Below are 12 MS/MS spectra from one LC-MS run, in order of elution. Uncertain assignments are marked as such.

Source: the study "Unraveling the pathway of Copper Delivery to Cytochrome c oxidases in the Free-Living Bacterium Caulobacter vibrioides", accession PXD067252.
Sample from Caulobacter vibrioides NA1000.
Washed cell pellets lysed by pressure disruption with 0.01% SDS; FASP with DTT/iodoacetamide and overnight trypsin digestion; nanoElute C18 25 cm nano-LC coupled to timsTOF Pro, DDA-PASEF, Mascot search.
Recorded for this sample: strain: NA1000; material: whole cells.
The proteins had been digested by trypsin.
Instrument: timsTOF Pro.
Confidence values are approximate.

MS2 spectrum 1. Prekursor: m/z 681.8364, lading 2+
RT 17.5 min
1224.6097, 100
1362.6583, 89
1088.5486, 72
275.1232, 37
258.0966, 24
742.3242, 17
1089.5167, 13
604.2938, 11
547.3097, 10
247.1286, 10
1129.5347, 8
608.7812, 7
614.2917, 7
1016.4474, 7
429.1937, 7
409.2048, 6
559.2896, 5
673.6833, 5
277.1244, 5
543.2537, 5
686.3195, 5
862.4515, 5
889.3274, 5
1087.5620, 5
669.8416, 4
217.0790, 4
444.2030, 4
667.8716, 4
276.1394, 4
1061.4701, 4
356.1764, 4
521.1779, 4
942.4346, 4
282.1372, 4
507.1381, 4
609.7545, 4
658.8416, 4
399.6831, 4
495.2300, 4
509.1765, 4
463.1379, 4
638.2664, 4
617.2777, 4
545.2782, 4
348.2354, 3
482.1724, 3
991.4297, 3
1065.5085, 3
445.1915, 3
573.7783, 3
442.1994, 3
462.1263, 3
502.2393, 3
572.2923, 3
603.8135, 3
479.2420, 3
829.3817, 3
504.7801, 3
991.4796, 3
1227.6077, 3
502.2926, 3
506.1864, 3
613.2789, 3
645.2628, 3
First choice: HHPEVTDAQ[+0.9840]ISK
Posterior probability: 0.98
Could also be: none
Modified residues: deamidation on Q9 | Precursor error: +0.5 ppm | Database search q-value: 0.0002 | Protein match: Conserved hypothetical cytosolic protein (CCNA_03401, A0A0H3CET9) | Protein's organism: Caulobacter vibrioides | Order not shown by the fragments: V5-D7
Explained peaks: 547.3097 y5 | 862.4515 y8 | 991.4796 y9 | 1088.5486 y10 | 275.1232 b2 | 444.2030 b8^2 | 1016.4474 b9 | 1129.5347 b10 | 608.7812 b11^2 | 604.2938 y11-H2O^2 | 399.6831 b7-H2O^2 | 247.1286 a2 | 1362.6583 prec | 445.1915 int(EVTD) | 613.2789 int(PEVTDA)

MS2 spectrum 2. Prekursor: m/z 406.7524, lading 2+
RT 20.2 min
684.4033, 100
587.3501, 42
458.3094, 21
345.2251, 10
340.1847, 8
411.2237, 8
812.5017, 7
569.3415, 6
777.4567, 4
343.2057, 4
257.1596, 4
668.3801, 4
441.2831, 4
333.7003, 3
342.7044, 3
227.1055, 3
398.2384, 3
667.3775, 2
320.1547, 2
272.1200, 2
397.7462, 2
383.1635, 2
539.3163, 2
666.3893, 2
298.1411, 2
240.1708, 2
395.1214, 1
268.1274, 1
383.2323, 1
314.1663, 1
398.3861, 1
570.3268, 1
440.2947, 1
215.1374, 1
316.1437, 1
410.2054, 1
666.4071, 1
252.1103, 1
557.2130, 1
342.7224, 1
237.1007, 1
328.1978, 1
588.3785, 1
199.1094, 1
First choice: KPELAVR
Posterior probability: 0.99
Could also be: none
Modified residues: none | Precursor error: -1.6 ppm | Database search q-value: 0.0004 | Protein match: Beta-barrel porin type 2 (CCNA_00162, A0A0H3C3X1) | Protein's organism: Caulobacter vibrioides | Order not shown by the fragments: V6-R7
Explained peaks: 345.2251 y3 | 458.3094 y4 | 587.3501 y5 | 684.4033 y6 | 342.7044 y6^2 | 539.3163 b5 | 257.1596 y2-NH3 | 328.1978 y3-NH3 | 440.2947 y4-H2O | 441.2831 y4-NH3 | 569.3415 y5-H2O | 570.3268 y5-NH3 | 666.3893 y6-H2O | 667.3775 y6-NH3 | 333.7003 y6-H2O^2 | 397.7462 prec-H2O^2 | 398.2384 prec-NH3^2 | 812.5017 prec | 340.1847 int(PEL) | 411.2237 int(PELA)

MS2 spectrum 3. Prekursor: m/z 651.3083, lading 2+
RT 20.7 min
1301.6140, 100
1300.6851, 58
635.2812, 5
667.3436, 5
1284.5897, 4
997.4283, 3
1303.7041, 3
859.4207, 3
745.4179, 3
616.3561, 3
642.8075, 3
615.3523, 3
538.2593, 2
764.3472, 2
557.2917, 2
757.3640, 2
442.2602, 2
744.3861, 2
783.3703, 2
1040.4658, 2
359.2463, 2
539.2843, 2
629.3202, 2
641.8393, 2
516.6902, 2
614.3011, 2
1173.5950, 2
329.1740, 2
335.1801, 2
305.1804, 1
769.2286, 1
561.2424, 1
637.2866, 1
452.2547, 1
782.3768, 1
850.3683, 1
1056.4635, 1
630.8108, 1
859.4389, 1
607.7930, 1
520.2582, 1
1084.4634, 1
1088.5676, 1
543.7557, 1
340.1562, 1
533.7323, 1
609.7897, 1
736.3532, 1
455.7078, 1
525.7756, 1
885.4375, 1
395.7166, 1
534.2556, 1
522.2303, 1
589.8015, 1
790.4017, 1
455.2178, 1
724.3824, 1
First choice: SFERN[+0.9840]GASFSAK
Posterior probability: 0.90
Could also be: none
Modified residues: deamidation on N5 | Precursor error: -2.1 ppm | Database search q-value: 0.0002 | Protein match: Pyocin large subunit family protein (CCNA_03826, A0A0H3CE66) | Protein's organism: Caulobacter vibrioides | Order not shown by the fragments: E3-R4, G6-A7, A11-K12
Explained peaks: 305.1804 y3 | 452.2547 y4 | 539.2843 y5 | 667.3436 y7 | 782.3768 y8 | 534.2556 y10^2 | 607.7930 y11^2 | 520.2582 b4 | 635.2812 b5 | 850.3683 b8 | 997.4283 b9 | 1084.4634 b10 | 764.3472 y8-H2O | 533.7323 b10-H2O^2 | 642.8075 prec-NH3^2 | 1301.6140 prec

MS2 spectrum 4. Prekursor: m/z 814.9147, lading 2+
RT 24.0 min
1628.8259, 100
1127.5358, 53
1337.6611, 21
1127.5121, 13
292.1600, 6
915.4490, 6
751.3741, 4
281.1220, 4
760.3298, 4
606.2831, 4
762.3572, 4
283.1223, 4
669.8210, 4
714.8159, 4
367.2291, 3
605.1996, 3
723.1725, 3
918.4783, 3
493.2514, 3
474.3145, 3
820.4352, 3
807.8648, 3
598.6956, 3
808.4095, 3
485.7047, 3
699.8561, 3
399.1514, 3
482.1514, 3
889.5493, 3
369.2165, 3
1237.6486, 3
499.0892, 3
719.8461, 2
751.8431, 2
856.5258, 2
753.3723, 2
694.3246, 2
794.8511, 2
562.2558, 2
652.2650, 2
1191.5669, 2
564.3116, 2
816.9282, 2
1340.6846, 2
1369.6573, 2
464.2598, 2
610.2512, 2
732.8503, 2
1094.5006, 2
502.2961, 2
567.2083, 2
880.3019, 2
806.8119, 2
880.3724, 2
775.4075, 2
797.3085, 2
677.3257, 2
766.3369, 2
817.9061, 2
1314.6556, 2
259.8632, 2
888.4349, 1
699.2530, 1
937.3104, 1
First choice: unassigned

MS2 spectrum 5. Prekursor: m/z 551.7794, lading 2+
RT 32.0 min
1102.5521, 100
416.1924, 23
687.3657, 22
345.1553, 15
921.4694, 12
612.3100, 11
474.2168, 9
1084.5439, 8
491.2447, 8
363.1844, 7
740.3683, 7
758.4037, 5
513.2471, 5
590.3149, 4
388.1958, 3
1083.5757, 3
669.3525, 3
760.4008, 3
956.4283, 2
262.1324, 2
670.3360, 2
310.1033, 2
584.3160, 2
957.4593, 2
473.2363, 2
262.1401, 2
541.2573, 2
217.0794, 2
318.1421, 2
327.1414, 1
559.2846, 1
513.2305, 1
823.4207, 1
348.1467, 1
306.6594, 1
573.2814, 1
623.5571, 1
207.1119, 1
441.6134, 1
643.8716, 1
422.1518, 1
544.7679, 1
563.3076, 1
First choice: GWTAPDKNTL
Posterior probability: 0.65
Could also be: something unlisted, probability 0.35
Explained peaks: 590.3149 y5 | 687.3657 y6 | 758.4037 y7 | 345.1553 b3 | 416.1924 b4 | 513.2471 b5 | 573.2814 y5-NH3 | 669.3525 y6-H2O | 670.3360 y6-NH3 | 327.1414 b3-H2O | 388.1958 a4 | 1102.5521 prec

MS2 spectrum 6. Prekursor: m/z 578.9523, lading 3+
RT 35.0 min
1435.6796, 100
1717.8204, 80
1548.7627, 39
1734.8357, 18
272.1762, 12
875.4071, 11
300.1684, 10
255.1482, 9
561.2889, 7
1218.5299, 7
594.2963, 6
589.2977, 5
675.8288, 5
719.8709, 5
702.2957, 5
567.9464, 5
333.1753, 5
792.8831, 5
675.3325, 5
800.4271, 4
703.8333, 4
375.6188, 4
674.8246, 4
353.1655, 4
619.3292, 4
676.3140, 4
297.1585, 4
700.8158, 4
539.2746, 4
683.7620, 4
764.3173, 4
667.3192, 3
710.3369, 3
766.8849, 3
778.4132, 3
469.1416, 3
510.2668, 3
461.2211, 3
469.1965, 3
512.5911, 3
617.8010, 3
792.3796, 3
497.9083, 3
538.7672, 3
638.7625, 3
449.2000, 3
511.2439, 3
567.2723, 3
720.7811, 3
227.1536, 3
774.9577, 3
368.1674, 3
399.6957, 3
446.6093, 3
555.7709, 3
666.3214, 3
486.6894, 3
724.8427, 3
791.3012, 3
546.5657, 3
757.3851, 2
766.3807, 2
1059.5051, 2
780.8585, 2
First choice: WLSNGTRPFDIDDAK
Posterior probability: 0.99
Could also be: none
Modified residues: none | Precursor error: -1.3 ppm | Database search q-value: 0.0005 | Protein match: TonB-dependent outer membrane receptor ChvT (chvT, A0A0H3CCA6) | Protein's organism: Caulobacter vibrioides | Order not shown by the fragments: R7-F9, I11-D12, D13-K15
Explained peaks: 333.1753 y3 | 561.2889 y5 | 676.3140 y6 | 538.7672 y9^2 | 589.2977 y10^2 | 617.8010 y11^2 | 674.8246 y12^2 | 1435.6796 y13 | 1548.7627 y14 | 300.1684 b2 | 1059.5051 y9-NH3 | 666.3214 y12-NH3^2 | 766.3807 y14-NH3^2 | 399.6957 b7-NH3^2 | 272.1762 a2 | 1734.8357 prec | 675.3325 y12^2 M+1 | 675.8288 y12^2 M+2 | 766.8849 y14-NH3^2 M+1

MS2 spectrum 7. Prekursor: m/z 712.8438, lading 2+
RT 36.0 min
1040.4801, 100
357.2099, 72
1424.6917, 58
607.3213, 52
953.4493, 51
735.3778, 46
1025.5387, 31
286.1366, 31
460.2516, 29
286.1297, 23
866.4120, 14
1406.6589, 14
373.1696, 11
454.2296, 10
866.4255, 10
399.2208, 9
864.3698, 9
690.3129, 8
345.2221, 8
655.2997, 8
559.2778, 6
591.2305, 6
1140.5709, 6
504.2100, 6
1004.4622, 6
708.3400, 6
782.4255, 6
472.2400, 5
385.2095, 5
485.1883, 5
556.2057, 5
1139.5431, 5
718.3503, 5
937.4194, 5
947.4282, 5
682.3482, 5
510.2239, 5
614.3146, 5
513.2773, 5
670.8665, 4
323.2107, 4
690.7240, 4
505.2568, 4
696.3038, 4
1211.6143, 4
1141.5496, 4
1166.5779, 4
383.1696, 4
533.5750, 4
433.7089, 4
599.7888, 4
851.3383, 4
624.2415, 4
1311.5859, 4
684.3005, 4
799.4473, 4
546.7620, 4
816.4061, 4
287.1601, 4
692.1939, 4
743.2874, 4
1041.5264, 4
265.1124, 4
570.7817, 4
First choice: LGDVSSMQFN[+0.9840]GLR
Posterior probability: 0.99
Could also be: none
Modified residues: deamidation on N10 | Precursor error: -2.5 ppm | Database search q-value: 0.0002 | Protein match: Aminopeptidase N (CCNA_03680, A0A0H3CCT8) | Protein's organism: Caulobacter vibrioides | Order not shown by the fragments: G2-D3, G11-R13
Explained peaks: 345.2221 y3 | 460.2516 y4 | 607.3213 y5 | 735.3778 y6 | 866.4255 y7 | 433.7089 y7^2 | 953.4493 y8 | 1040.4801 y9 | 1139.5431 y10 | 1311.5859 y12 | 286.1366 b3 | 385.2095 b4 | 472.2400 b5 | 559.2778 b6 | 690.3129 b7 | 718.3503 y6-NH3 | 454.2296 b5-H2O | 947.4282 b9-H2O | 357.2099 a4 | 1424.6917 prec

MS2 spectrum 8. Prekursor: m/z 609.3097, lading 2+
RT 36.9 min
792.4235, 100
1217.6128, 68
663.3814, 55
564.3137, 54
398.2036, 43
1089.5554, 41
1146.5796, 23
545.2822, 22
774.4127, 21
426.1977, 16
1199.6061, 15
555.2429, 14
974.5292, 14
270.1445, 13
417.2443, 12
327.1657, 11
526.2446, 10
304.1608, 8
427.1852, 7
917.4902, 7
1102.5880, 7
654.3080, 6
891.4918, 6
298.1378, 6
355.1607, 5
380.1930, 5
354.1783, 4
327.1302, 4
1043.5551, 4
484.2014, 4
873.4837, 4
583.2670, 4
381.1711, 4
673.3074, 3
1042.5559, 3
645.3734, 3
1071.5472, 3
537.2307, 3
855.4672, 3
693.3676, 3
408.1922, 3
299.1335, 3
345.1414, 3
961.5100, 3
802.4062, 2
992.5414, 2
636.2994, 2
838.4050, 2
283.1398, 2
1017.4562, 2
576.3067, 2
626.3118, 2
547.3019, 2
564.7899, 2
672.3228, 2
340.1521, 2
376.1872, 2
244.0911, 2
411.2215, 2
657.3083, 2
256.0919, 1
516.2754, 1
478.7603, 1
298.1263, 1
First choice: AGDT[-18.0106]VEVFLER
Posterior probability: 0.85
Could also be: something unlisted, probability 0.15
Modified residues: dehydration on T4 | Precursor error: -3.2 ppm | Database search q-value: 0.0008 | Protein match: 30S ribosomal protein S1 (CCNA_03702, A0A0H3CCW5) | Protein's organism: Caulobacter vibrioides | Order not shown by the fragments: E10-R11
Explained peaks: 304.1608 y2 | 417.2443 y3 | 564.3137 y4 | 663.3814 y5 | 792.4235 y6 | 891.4918 y7 | 974.5292 y8 | 1089.5554 y9 | 545.2822 y9^2 | 1146.5796 y10 | 244.0911 b3 | 327.1302 b4 | 426.1977 b5 | 555.2429 b6 | 654.3080 b7 | 645.3734 y5-H2O | 774.4127 y6-H2O | 873.4837 y7-H2O | 478.7603 y8-H2O^2 | 1071.5472 y9-H2O | 564.7899 y10-H2O^2 | 537.2307 b6-H2O | 636.2994 b7-H2O | 299.1335 a4 | 398.2036 a5 | 626.3118 a7 | 1217.6128 prec | 256.0919 int(GDT[-18.0106]) | 298.1378 int(DT[-18.0106]V) | 355.1607 int(GDT[-18.0106]V) | 376.1872 int(EVF) | 411.2215 int(T[-18.0106]VEV) | 427.1852 int(DT[-18.0106]VE)

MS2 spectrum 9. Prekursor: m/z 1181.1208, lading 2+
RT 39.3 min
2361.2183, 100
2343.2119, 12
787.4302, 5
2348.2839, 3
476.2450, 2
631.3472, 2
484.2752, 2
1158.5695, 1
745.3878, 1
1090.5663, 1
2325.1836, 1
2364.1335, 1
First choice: TPITAFNT[-18.0106]TTGAITTTPTISDVR
Posterior probability: 0.15
Could also be: TPITAFNTTT[-18.0106]GAITTTPTISDVR, probability 0.10; TPITAFNTT[-18.0106]TGAITTTPTISDVR, probability 0.10; something unlisted, probability 0.65
These differ only in where the modification sits.
Explained peaks (top candidate): 476.2450 y4 | 787.4302 y7 | 1090.5663 y10 | 484.2752 b5 | 631.3472 b6 | 745.3878 b7 | 1158.5695 b12 | 2361.2183 prec

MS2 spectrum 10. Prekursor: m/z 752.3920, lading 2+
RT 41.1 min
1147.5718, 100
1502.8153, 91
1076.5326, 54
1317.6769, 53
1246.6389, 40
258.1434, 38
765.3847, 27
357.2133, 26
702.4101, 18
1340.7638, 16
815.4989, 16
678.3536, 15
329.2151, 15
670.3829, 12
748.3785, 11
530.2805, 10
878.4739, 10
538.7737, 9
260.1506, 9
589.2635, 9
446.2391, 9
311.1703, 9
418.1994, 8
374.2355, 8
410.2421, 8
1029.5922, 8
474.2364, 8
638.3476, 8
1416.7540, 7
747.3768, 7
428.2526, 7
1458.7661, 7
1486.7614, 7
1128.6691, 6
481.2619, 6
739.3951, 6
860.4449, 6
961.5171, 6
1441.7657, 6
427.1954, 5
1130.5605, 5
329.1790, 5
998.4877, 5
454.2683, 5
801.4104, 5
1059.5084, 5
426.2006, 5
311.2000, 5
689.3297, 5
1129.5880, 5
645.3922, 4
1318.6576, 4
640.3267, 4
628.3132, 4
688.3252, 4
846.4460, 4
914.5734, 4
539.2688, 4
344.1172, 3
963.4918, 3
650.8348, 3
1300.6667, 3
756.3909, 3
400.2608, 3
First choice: SVAVADT[-18.0106]LSFLNER
Posterior probability: 0.80
Could also be: SVAVAD[-18.0106]TLSFLNER, probability 0.05
These differ only in where the modification sits.
Protein match: TonB-dependent receptor (CCNA_03023, A0A0H3CAJ6) | Protein's organism: Caulobacter vibrioides
Explained peaks (top candidate): 418.1994 y3 | 678.3536 y5 | 765.3847 y6 | 878.4739 y7 | 961.5171 y8 | 481.2619 y8^2 | 1076.5326 y9 | 538.7737 y9^2 | 1147.5718 y10 | 1246.6389 y11 | 1317.6769 y12 | 1416.7540 y13 | 258.1434 b3 | 357.2133 b4 | 428.2526 b5 | 739.3951 b8 | 747.3768 y6-H2O | 1059.5084 y9-NH3 | 1130.5605 y10-NH3 | 1300.6667 y12-NH3 | 650.8348 y12-NH3^2 | 410.2421 b5-H2O | 329.2151 a4

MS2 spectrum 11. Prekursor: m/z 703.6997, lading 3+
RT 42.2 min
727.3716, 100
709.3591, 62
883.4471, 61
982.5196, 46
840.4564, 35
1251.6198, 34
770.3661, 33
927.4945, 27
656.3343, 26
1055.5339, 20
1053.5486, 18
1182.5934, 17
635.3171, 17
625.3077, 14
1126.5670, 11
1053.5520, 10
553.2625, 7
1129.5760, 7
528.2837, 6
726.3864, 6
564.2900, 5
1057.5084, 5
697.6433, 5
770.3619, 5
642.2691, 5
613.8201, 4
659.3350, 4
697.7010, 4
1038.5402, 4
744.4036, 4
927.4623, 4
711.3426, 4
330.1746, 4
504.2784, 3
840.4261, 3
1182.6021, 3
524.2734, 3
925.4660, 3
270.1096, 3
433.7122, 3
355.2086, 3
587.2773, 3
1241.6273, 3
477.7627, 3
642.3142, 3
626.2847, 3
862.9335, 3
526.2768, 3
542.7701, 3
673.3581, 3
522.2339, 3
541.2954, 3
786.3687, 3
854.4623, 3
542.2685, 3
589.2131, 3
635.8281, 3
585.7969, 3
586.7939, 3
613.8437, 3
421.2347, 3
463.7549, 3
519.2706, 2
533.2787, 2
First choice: none found

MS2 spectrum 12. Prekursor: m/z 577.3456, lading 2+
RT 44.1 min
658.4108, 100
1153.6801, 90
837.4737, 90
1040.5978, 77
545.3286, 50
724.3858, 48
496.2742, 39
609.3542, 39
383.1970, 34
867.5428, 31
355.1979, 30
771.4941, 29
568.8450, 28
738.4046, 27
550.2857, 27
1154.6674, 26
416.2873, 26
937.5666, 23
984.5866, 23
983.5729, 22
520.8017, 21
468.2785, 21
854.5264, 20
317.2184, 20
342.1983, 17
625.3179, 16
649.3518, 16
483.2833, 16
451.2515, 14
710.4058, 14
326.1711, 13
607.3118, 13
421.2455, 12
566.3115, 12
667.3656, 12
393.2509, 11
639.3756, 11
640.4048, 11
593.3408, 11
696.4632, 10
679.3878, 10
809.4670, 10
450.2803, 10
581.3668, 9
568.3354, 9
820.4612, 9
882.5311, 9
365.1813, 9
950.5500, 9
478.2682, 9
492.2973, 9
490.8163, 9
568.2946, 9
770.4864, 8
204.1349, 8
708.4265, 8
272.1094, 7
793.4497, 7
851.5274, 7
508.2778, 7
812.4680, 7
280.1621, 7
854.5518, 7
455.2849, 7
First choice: LGET[-18.0106]LLEVLKG
Posterior probability: 0.85
Could also be: something unlisted, probability 0.15
Modified residues: dehydration on T4 | Precursor error: +1.1 ppm | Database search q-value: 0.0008 | Protein match: Succinate--CoA ligase [ADP-forming] subunit alpha (sucD, A0A0H3C3C4) | Protein's organism: Caulobacter vibrioides | Order not shown by the fragments: K10-G11
Explained peaks: 204.1349 y2 | 317.2184 y3 | 416.2873 y4 | 545.3286 y5 | 658.4108 y6 | 771.4941 y7 | 854.5264 y8 | 983.5729 y9 | 492.2973 y9^2 | 1040.5978 y10 | 520.8017 y10^2 | 383.1970 b4 | 496.2742 b5 | 609.3542 b6 | 738.4046 b7 | 837.4737 b8 | 950.5500 b9 | 640.4048 y6-H2O | 483.2833 y9-H2O^2 | 365.1813 b4-H2O | 478.2682 b5-H2O | 355.1979 a4 | 468.2785 a5 | 581.3668 a6 | 710.4058 a7 | 568.3354 prec-H2O^2 | 1153.6801 prec | 326.1711 int(ET[-18.0106]L) | 455.2849 int(LLEV)